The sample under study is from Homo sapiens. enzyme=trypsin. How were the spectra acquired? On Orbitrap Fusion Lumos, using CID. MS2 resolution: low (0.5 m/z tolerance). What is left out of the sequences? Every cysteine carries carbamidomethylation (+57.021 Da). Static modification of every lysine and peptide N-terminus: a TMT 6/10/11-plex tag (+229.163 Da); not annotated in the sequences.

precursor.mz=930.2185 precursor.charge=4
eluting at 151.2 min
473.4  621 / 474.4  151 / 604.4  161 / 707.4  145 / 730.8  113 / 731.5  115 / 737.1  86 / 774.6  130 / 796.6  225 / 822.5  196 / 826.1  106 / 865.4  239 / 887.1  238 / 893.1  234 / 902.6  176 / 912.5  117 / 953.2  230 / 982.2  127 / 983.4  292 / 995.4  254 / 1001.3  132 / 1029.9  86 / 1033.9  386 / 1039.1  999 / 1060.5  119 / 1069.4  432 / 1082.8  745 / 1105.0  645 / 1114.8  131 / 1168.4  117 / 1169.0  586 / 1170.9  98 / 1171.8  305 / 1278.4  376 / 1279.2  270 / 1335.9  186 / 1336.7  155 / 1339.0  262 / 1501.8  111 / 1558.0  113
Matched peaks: 473.4: y2, 604.4: y3, 774.6: y5, 730.8: b8^2, 796.6: b9^2, 902.6: b11^2, 1114.8: b15^2, 1170.9: b16^2, 1278.4: b18^2, 1335.9: b19^2
Putative peptide: EDQQDEEKMPDPLDVIDVDWSGLMPK with an M+1 precursor
Posterior probability: 50%
Alternative assignments: EDQQ(deam)DEEKMPDPLDVIDVDWSGLMPK, probability 20%; EDQ(deam)QDEEKMPDPLDVIDVDWSGLMPK, probability 15%; another sequence or form, probability 15%